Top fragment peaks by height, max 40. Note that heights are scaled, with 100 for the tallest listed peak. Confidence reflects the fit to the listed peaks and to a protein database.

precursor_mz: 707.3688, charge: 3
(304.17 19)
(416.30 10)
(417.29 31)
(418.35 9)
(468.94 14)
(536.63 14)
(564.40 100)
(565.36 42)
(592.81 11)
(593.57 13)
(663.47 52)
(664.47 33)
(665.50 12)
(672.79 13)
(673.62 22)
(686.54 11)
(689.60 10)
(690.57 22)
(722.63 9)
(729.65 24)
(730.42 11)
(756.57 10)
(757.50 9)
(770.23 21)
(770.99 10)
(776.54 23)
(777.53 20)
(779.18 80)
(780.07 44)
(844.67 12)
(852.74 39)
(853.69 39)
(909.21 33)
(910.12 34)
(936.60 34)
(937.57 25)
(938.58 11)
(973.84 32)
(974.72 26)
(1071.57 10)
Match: KTEGQIVEDALC[+57.0215]LVFLER
P(correct): 99%
Modified residues: carbamidomethylation on C12 | Elemental formula: C93H154N24O30S | Calculated monoisotopic mass: 2119.0983 Da | Precursor mass error: -6.5 ppm | Backbone bonds with an ion: 10 of 17 | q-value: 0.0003 | Source protein: Uncharacterized protein (CHLRE_07g345500v5, A0A2K3DKY9) | Position in protein: 189-206 | Observed mass: 2119.085 Da
Peaks accounted for: 564.40 (y4+) | 779.18 (b14++) | 663.47 (y5+) | 565.36 (y4+ 13C) | 852.74 (b15++) | 936.60 (y7+) | 909.21 (b16++) | 973.84 (b17++) | 417.29 (y3+) | 937.57 (y7+ 13C) | 729.65 (b13++) | 776.54 (y6+) | 304.17 (y2+) | 468.94 (y7++) | 536.63 (b10++) | 672.79 (b12++) | 592.81 (b11++) | 416.30 (b4+) | 1071.57 (b10+) | 756.57 (b7+) | 418.35 (y3+ 13C)

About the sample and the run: The sample was obtained from Chlamydomonas reinhardtii. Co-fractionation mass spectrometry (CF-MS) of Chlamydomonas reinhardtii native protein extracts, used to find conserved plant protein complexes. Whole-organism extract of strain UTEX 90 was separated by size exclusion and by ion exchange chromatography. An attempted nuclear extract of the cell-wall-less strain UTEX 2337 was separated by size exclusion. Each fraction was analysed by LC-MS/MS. Sample details: run type: fraction series; strain: UTEX 2337 (cell wall-less); material: whole cells; extract: nuclear extract (CelLytic PN kit); method: size exclusion fractionation (BioSep-SEC-s4000), Orbitrap Fusion; fraction: 34. Digest: trypsin. Fragment tolerance: 0.5 m/z.